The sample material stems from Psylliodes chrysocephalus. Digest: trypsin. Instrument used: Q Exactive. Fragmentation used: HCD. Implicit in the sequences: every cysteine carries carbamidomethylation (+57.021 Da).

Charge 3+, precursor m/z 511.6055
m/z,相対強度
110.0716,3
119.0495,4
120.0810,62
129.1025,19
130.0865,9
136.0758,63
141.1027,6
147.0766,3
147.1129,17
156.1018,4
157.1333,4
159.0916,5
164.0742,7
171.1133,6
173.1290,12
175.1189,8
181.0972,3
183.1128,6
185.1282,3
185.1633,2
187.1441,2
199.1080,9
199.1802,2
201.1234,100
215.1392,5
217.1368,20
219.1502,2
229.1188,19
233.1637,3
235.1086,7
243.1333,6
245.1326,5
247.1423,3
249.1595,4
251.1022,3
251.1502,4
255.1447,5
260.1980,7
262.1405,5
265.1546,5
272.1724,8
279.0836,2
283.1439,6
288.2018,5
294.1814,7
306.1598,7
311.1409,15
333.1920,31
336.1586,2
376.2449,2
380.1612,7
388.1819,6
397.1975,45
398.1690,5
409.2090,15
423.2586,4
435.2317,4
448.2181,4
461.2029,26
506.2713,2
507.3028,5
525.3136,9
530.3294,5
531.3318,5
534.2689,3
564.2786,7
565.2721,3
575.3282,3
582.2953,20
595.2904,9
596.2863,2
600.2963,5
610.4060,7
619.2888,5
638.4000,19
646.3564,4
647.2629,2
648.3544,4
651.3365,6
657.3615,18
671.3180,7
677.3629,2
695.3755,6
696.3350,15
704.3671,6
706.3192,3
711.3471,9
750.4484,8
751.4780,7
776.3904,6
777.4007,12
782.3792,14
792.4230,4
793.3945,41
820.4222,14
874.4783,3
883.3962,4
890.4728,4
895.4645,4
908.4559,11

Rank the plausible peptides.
{"QPISSSLYFSYLK": "98%"}

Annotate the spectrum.
147.1129 [y1 +K], 260.1980 [y2 +L], 423.2586 [y3 +Y], 657.3615 [y5 +FS], 820.4222 [y6 +Y], 600.2963 [b6], 129.1025 [y1-H2O], 130.0865 [y1-NH3], 409.2090 [b4-NH3], 582.2953 [b6-H2O], 695.3755 [b7-H2O], 380.1612 [int(YFS-H2O)], 398.1690 [int(YFS)], 120.0810 [imm. F], 136.0758 [imm. Y]
Probable second peptide in the scan: RIPASILAEFYPR (3+), giving 175.1189 [y1], 272.1724 [y2], 435.2317 [y3], 525.3136 [b5], 638.4000 [b6], 711.3471 [y5], 751.4780 [b7], 782.3792 [y6], 895.4645 [y7]